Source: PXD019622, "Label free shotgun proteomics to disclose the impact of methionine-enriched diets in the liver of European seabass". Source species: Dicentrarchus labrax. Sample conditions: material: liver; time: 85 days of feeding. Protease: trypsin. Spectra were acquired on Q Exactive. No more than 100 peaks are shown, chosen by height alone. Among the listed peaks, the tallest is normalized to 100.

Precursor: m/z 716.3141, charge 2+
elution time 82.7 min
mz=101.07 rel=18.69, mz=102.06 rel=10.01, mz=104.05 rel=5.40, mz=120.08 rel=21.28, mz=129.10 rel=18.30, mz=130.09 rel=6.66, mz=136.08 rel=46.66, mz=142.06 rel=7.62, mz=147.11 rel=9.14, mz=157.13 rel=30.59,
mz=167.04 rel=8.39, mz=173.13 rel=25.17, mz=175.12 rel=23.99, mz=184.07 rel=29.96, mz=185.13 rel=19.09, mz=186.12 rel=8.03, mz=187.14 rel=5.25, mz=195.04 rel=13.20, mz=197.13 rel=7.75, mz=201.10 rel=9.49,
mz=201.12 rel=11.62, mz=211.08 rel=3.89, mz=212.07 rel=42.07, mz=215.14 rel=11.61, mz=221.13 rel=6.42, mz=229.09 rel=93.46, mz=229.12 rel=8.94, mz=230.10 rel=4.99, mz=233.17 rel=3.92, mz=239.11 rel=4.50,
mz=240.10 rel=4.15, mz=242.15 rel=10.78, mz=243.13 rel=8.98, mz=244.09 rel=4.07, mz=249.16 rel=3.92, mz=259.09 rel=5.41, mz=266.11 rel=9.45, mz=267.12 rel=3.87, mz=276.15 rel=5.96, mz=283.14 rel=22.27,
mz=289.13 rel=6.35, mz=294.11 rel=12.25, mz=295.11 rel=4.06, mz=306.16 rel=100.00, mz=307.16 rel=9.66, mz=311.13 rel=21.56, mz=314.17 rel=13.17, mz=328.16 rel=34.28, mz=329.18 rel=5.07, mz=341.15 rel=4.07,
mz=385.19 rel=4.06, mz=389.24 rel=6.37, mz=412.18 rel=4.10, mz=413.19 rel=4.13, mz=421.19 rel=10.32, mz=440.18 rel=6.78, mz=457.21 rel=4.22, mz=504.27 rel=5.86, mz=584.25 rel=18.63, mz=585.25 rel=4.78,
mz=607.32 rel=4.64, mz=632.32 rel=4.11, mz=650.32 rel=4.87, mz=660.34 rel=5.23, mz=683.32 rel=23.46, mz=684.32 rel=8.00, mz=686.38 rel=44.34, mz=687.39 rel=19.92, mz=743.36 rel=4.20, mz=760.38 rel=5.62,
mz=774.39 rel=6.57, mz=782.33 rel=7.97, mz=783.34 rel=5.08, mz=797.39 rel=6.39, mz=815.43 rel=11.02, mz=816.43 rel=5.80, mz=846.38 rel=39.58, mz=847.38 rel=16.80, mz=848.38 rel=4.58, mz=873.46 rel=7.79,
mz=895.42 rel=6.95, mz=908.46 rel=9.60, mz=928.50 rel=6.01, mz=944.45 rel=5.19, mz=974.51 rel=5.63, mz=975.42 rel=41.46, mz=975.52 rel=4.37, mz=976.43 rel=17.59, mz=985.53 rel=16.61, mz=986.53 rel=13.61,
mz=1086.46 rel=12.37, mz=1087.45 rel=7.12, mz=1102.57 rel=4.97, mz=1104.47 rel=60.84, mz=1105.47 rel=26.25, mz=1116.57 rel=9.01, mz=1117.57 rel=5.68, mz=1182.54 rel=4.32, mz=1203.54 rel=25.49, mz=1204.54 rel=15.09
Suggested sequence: NNVEEYVYDMR (0.99)
Modified residues: none
Formula: C61H90N16O22S
Monoisotopic mass: 1430.6136 Da
Precursor error: +0.0 ppm
Bond coverage: 9 of 10
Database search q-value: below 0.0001
Order not fixed by the main ion series: none
Peak annotations:
- 102.06: immonium E
- 104.05: immonium M
- 136.08: immonium Y
- 175.12: y1
- 201.10: a2
- 201.12: VE-CO internal
- 211.08: b2-H2O
- 212.07: b2-NH3
- 229.09: b2
- 229.12: VE internal
- 230.10: b2+i
- 259.09: EE internal
- 289.13: y2-NH3
- 306.16: y2
- 307.16: y2+i
- 311.13: b3-NH3
- 328.16: b3
- 421.19: y3
- 440.18: b4-NH3
- 457.21: b4
- 584.25: y4
- 585.25: y4+i
- 683.32: y5
- 684.32: y5+i
- 846.38: y6
- 847.38: y6+i
- 848.38: y6+2i
- 975.42: y7
- 976.43: y7+i
- 1086.46: y8-H2O
- 1104.47: y8
- 1105.47: y8+i
- 1203.54: y9
- 1204.54: y9+i